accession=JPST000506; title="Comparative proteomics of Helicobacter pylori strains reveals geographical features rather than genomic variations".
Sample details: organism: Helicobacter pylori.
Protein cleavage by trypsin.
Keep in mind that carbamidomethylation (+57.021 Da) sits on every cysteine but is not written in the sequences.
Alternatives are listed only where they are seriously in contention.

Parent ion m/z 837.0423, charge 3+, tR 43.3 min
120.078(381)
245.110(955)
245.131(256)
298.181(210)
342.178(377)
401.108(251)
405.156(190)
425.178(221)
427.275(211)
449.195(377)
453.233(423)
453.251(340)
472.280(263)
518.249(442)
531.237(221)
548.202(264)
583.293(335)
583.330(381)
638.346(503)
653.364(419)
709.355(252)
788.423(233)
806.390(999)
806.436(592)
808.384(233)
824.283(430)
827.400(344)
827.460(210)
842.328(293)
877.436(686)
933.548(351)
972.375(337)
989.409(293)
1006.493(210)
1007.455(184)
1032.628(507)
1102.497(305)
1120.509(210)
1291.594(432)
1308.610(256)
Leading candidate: QCEFYNFLVGMNEAPFICNR (confidence 99%)
Modifications: only the fixed ones | Backbone bonds with an ion: 10 of 19 | Species: Helicobacter pylori | Neutral mass: 2508.105 Da
Ions assigned: 120.078 [imm(F)]; 245.131 [internal PF]; 401.108 [b3-17]; 449.195 [y3]; 518.249 [internal PFIC]; 548.202 [b4-17]; 709.355 [y5]; 806.390 [y6]; 824.283 [b6-18]; 842.328 [b6]; 877.436 [y7]; 972.375 [b7-17]; 989.409 [b7]; 1006.493 [y8]; 1102.497 [b8]; 1120.509 [y9]; 1291.594 [y11-17]; 1308.610 [y11]